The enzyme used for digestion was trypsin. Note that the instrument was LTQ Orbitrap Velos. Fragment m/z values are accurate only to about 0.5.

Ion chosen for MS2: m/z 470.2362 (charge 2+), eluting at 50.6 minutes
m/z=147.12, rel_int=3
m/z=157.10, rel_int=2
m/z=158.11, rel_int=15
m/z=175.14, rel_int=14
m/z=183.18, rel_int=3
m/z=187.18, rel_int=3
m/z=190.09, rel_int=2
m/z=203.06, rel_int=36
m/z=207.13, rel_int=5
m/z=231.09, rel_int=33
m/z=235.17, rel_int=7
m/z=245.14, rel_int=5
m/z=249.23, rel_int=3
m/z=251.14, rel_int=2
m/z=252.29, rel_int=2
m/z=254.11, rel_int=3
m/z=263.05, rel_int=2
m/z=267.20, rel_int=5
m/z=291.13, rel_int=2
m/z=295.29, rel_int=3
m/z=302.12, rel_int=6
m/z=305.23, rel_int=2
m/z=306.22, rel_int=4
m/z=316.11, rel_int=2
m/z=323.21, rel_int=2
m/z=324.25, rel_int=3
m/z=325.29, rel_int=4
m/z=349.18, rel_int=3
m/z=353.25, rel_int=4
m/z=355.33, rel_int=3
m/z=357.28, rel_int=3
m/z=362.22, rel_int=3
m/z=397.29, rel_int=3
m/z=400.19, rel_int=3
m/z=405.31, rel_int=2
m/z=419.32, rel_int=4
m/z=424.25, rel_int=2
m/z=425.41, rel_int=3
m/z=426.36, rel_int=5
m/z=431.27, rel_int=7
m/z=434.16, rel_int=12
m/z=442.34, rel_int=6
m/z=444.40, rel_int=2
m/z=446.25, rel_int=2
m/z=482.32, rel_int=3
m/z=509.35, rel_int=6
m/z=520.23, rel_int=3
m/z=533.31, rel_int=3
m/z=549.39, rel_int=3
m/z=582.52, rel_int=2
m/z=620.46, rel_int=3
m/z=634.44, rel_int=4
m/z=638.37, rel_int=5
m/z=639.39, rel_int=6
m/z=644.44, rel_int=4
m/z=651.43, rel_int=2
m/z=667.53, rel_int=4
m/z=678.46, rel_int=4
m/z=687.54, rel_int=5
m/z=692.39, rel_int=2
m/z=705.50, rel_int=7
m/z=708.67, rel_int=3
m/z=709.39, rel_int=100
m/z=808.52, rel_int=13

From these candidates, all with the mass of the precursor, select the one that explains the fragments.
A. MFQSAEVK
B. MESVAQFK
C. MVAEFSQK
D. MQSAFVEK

Choice C (MVAEFSQK). In terms of matched b and y ions, the counts are 5 for A, 2 for B, 10 for C and 2 for D.

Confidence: very strong
Peaks accounted for: 147.12 [y(1)], 203.06 [a(2)], 231.09 [b(2)], 302.12 [b(3)], 362.22 [y(3)], 431.27 [b(4)], 509.35 [y(4)], 638.37 [y(5)], 692.39 [y(6)-NH3], 709.39 [y(6)], 808.52 [y(7)]